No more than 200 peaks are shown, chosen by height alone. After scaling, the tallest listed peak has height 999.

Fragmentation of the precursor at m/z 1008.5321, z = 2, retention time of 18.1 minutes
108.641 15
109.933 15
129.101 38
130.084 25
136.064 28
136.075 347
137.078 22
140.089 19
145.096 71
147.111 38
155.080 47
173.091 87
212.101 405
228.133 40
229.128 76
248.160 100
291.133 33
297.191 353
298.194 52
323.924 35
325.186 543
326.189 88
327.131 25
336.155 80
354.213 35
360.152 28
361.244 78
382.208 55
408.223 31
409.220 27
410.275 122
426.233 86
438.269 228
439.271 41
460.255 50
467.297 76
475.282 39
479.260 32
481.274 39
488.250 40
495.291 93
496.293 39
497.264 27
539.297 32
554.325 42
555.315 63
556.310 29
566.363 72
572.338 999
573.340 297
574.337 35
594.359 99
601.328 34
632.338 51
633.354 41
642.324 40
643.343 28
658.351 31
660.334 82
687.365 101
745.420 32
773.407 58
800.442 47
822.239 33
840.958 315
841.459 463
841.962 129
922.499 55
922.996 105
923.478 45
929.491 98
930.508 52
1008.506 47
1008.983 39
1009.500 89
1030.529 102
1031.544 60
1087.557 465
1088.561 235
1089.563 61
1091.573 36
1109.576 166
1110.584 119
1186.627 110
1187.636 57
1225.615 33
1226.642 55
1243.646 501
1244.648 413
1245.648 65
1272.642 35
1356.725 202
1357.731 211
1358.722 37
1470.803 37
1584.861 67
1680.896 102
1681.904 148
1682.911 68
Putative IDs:
  TAYPGGLIGVGTELDPNLTK (confidence 99%)
Modified residues: none
Calculated mass: 2015.0575 Da
Precursor error: -3.9 ppm
Explained intensity: 77%
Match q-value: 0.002
Protein's organism: Methanococcus maripaludis
Measured neutral mass: 2015.050 Da
Peak annotations: y5 (572.338), int. PNL (325.186), y12 (1243.646), b12 (1087.557), y17^2+ isotope (841.459), y12 isotope (1244.648), int. PN (212.101), immonium Y (136.075), y17^2+ (840.958), y5 isotope (573.340), b12 isotope (1088.561), int. PGGLI (438.269), y13 isotope (1357.731), y13 (1356.725), y17 isotope (1681.904), y17^2+ 2nd isotope (841.962), y11 (1186.627), y18^2+ isotope (922.996), y9 (1030.529), y17 (1680.896), y6 (687.365), y2 (248.160), b10 (929.491), int. PGGLIG (495.291), int. PNL isotope (326.189), b2 (173.091), int. PNLT (426.233), b7 (660.334), b3 (336.155), y3 (361.244), a2 (145.096), y17 2nd isotope (1682.911), y12 2nd isotope (1245.648), y5-NH3 (555.315), b12 2nd isotope (1089.563), b8 (773.407), y11 isotope (1187.636), y12-NH3 (1226.642), y18^2+ (922.499), a7 (632.338), y7 (800.442), b2-H2O (155.080), y5-H2O (554.325), int. PGGLI isotope (439.271), int. NL (228.133), b7-H2O (642.324), y4 (475.282), int. PGGLIG isotope (496.293), y1-H2O (129.101), y1 (147.111), y12-H2O (1225.615), a8 (745.420), int. DPN (327.131), y1-NH3 (130.084), immonium Y isotope (137.078)

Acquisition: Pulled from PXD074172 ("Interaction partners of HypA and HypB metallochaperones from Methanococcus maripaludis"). The sample is from Methanococcus maripaludis. Digestion of the proteins employed trypsin. Acquired on Orbitrap Fusion Lumos.